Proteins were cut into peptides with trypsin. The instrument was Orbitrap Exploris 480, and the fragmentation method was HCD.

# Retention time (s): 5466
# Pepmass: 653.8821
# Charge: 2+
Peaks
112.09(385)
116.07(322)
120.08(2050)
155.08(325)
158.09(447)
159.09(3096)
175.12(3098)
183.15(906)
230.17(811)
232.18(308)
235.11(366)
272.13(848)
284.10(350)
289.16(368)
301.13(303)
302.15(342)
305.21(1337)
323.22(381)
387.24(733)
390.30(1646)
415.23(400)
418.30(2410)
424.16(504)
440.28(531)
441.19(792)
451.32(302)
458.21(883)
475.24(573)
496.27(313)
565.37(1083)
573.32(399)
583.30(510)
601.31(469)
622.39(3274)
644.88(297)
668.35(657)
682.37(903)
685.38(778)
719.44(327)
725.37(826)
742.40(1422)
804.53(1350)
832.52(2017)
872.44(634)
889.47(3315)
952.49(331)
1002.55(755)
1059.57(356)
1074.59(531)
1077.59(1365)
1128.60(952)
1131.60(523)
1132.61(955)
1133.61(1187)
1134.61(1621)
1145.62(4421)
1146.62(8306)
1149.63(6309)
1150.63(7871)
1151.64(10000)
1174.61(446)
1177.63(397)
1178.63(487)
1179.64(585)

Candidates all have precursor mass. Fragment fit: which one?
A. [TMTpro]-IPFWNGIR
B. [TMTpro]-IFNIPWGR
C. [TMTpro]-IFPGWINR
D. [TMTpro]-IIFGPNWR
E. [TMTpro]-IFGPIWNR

E; [TMTpro]-IFGPIWNR. Matched fragment ions of the b and y series: 3 for A, 5 for B, 7 for C, 5 for D and 11 for E.

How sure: firm, 99%
What each peak is: 112.09 = Imm-R-NH3, 120.08 = Imm-F, 158.09 = y1-NH3, 159.09 = Imm-W, 175.12 = y1, 272.13 = y2-NH3, 289.16 = y2, 302.15 = internal FGP, 305.21 = whole tag, 390.30 = a1, 415.23 = internal FGPI, 418.30 = b1, 458.21 = y3-NH3, 475.24 = y3, 565.37 = b2, 622.39 = b3, 644.88 = precursor-H2O^2+, 668.35 = y5-NH3, 685.38 = y5, 719.44 = b4, 725.37 = y6-NH3, 742.40 = y6, 804.53 = a5, 832.52 = b5, 872.44 = y7-NH3, 889.47 = y7